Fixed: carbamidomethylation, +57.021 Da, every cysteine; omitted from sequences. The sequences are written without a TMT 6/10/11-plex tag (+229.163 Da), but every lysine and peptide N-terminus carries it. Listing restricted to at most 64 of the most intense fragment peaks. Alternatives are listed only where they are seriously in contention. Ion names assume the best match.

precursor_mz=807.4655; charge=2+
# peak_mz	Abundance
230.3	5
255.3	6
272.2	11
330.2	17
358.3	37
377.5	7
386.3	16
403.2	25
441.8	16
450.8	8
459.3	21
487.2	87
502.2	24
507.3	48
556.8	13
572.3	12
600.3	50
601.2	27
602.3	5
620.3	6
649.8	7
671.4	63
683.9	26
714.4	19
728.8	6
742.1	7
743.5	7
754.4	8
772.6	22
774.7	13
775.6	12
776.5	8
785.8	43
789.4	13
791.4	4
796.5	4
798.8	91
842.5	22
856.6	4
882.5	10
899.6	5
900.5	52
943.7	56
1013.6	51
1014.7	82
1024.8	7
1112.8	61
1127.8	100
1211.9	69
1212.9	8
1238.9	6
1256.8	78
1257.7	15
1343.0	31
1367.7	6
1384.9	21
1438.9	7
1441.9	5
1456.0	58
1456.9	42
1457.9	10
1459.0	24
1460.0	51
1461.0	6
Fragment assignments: 272.2 is y2, 403.2 is y3, 502.2 is y4, 714.4 is y6, 842.5 is y7, 943.7 is y8, 1014.7 is y9, 1127.8 is y10, 1256.8 is y11, 358.3 is b1, 487.2 is b2, 600.3 is b3, 671.4 is b4, 772.6 is b5, 900.5 is b6, 1013.6 is b7, 1112.8 is b8, 1211.9 is b9, 1343.0 is b10, 255.3 is y2-NH3, 386.3 is y3-NH3, 1238.9 is y11-H2O, 754.4 is b5-H2O, 882.5 is b6-H2O, 330.2 is a1, 459.3 is a2, 572.3 is a3, 798.8 is precursor-H2O^2+, 1212.9 is b9 isotope, 1257.7 is y11 isotope
Putative IDs:
1. QELATQLVVMPR, very strong, 99%
Elemental formula: C68[13C]4H125N18[15N]O20S; Monoisotopic mass: 1612.9174 Da; Protein match: MFS-type transporter (PAPYR_2293, A0ABQ8UQ13); Position in protein: 505-516; Protein's organism: Paratrimastix pyriformis; Measured neutral mass: 1612.916 Da

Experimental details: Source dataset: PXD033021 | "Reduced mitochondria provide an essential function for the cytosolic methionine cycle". Species sampled: Paratrimastix pyriformis. Conditions of this sample: material: cells; tmt channels: differential centrifugation subcellular fractions (LOPIT). Cleaved with trypsin. Spectra were recorded on Orbitrap Fusion using CID fragmentation. MS2 resolution: low (0.5 m/z tolerance).